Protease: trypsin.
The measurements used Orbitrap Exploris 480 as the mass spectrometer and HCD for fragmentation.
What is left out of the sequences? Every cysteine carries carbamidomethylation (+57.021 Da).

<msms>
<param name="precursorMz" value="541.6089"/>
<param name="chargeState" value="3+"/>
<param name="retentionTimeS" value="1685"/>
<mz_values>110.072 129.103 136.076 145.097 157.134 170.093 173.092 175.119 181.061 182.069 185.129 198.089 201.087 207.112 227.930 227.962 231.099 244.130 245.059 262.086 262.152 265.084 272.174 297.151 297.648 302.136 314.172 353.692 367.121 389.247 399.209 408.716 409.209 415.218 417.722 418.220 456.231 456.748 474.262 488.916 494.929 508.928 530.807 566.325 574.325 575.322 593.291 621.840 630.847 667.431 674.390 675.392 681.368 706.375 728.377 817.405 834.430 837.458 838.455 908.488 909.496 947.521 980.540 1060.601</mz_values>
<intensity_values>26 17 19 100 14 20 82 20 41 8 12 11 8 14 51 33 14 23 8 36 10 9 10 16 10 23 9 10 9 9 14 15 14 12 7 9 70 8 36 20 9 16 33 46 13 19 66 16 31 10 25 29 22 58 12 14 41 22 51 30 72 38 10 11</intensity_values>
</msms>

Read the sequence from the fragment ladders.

With m/z 541.6089 and charge 3+, the precursor has a neutral mass of 1621.805 Da.

y ladder from the C-terminus, baseline water + proton = 19.018:
y1 175.119: +156.101 = R
y2 262.152: +87.033 = S
y3 399.209: +137.057 = H
y4 456.231: +57.022 = G
y5 593.291: +137.060 = H
y6 706.375: +113.084 = L/I
y7 834.430: +128.055 = Q
y8 947.521: +113.091 = L/I
y9 1060.601: +113.080 = L/I
Intact peptide (MH+) less the final y ion: 562.21 = a stretch of undetermined residues

Sequence with mass gaps: [562.21]LLQLHGHSR. L is written for L/I.

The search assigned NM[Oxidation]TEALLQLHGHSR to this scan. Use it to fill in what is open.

- NM[Oxidation]TEA: calculated 562.206, observed 562.21
Its calculated mass is 1621.799 Da, and the precursor gives 1621.805.

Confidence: 99%
Explained peaks: 175.119 y1+, 262.152 y2+, 399.209 y3+, 456.231 y4+, 593.291 y5+, 297.151 y5++, 706.375 y6+, 353.692 y6++, 834.430 y7+, 417.722 y7++, 947.521 y8+, 474.262 y8++, 1060.601 y9+, 530.807 y9++, 566.325 y10++, 630.847 y11++, 681.368 y12++, 262.086 b2+, 817.405 y7-NH3+, 408.716 y7-H2O++, 409.209 y7-NH3++, 621.840 y11-H2O++, 198.089 b2-CH4SO+, 245.059 b2-NH3+, 157.134 AL-CO internal, 173.092 EA-CO internal, 185.129 AL internal, 201.087 EA internal, 231.099 TE internal, 302.136 TEA internal, 314.172 EAL internal, 415.218 TEAL internal, 110.072 immonium H